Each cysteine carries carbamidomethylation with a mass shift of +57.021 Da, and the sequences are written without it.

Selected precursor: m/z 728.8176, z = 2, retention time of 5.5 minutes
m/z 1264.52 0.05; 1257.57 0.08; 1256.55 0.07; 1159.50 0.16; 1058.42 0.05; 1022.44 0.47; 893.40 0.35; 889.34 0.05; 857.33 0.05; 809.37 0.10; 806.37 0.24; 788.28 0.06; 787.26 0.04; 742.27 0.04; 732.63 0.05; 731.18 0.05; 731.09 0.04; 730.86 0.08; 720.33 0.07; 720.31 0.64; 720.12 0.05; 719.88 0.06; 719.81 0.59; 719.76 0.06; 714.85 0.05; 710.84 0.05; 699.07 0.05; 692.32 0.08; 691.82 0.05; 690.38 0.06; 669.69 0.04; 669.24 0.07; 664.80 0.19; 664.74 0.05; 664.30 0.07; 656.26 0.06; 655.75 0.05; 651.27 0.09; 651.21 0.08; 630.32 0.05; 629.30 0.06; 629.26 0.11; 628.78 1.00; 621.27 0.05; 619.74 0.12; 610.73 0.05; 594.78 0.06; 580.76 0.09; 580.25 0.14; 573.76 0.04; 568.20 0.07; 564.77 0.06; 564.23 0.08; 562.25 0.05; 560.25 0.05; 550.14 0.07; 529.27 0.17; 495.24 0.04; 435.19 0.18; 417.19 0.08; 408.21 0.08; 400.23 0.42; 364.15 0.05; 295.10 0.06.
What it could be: {"EAPHESNYEPQR": "99%"}
PTMs: none; Formula: C61H89N19O23; Monoisotopic mass: 1455.6379 Da; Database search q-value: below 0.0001; Observed mass: 1455.621 Da
Marked peaks:
400.23: y(3)
417.19: b(4)-H2O
435.19: b(4)
529.27: y(4)
564.23: b(5)
580.25: y(9)++
628.78: y(10)++
651.27: b(6)
664.30: y(11)++
692.32: y(5)
719.81: prec-H2O++
720.31: prec-NH3++
806.37: y(6)
893.40: y(7)
1022.44: y(8)
1159.50: y(9)
1256.55: y(10)
1264.52: b(11)-H2O

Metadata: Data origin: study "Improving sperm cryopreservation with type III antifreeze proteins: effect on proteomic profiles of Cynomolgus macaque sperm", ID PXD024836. Sample conditions: organism: Macaca fascicularis; material: sperm. For digestion, trypsin was used. The spectra were recorded on timsTOF Pro.